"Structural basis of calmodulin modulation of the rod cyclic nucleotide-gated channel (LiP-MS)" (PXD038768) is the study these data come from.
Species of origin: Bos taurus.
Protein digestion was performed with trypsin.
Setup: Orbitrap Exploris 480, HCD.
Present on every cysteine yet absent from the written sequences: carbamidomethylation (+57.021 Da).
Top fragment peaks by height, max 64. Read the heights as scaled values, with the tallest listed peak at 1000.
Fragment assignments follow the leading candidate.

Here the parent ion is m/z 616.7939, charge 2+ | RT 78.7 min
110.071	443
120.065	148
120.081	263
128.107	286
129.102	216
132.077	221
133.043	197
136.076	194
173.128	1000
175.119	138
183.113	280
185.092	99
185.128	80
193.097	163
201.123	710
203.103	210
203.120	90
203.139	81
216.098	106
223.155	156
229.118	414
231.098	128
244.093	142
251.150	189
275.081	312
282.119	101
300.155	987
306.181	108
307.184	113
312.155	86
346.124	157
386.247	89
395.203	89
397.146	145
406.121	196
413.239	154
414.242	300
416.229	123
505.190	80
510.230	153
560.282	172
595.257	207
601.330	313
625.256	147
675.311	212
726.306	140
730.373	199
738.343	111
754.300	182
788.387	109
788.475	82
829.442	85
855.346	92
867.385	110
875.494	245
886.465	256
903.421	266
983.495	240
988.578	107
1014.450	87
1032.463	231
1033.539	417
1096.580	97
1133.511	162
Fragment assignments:
173.128,a_2
201.123,b_2
110.071,immonium H
183.113,b_2-H2O
903.421,y_8
120.081,immonium F
1032.463,y_9
675.311,y_6
560.282,y_5
1133.511,y_10
346.124,int. TED
397.146,int. DSGH
416.229,y_3
788.387,y_7
282.119,int. SGH
395.203,int. SGHL
1014.450,y_9-H2O
312.155,b_3-H2O
Top candidate: VTEDLDSGHLF, probability 99%
PTMs: none
Formula: C54H81N13O20
Calculated monoisotopic mass: 1231.5721 Da
Precursor error: +0.9 ppm
Bond coverage: 7 of 10
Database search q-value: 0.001
Species: Bos taurus
Precursor neutral mass: 1231.573 Da
Peptide ends: one end was not made by the enzyme